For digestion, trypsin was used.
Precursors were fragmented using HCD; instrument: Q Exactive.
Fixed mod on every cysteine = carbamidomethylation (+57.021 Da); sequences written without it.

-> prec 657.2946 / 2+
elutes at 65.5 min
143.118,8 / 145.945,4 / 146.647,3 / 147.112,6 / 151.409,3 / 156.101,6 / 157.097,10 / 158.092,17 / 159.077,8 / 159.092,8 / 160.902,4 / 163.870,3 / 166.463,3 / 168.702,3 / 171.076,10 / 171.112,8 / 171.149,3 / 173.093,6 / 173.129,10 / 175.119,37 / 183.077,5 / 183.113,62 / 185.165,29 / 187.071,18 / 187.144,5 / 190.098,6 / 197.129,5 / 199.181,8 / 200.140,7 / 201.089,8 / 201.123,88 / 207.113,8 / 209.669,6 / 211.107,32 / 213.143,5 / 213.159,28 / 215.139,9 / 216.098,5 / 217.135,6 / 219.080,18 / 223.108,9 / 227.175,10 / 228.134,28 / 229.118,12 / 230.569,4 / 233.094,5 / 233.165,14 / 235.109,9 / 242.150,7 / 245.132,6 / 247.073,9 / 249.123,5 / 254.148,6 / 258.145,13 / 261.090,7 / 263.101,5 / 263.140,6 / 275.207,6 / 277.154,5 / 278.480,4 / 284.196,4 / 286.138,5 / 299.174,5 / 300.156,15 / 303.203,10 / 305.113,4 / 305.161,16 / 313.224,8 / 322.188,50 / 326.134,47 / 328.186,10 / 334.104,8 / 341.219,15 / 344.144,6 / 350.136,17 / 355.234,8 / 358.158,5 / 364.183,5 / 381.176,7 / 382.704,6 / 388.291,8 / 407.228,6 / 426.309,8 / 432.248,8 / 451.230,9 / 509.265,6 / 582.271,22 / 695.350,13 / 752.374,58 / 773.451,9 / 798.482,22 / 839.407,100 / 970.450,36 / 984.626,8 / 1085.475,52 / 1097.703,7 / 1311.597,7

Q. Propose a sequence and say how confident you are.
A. EVDMSGLMEFR
Certainty: firm
Not ruled out: none close

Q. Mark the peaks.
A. 839.407 -> y7, 201.123 -> a2, 752.374 -> y6, 1085.475 -> y9, 322.188 -> y2, 326.134 -> b3-H2O, 175.119 -> y1, 970.450 -> y8, 211.107 -> b2-H2O, 582.271 -> y4, 219.080 -> internal MS, 158.092 -> y1-NH3, 305.161 -> y2-NH3, 695.350 -> y5, 258.145 -> internal SGL, 229.118 -> b2, 247.073 -> internal DM, 451.230 -> y3, 143.118 -> internal GL-CO, 334.104 -> internal DMS, 171.112 -> internal GL, 261.090 -> internal ME, 344.144 -> b3, 217.135 -> internal LM-CO, 245.132 -> internal LM, 233.094 -> internal ME-CO

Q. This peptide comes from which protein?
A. dihydrolipoyllysine-residue succinyltransferase (MMYC01_207308, A0A175VT17), residues 224 to 234.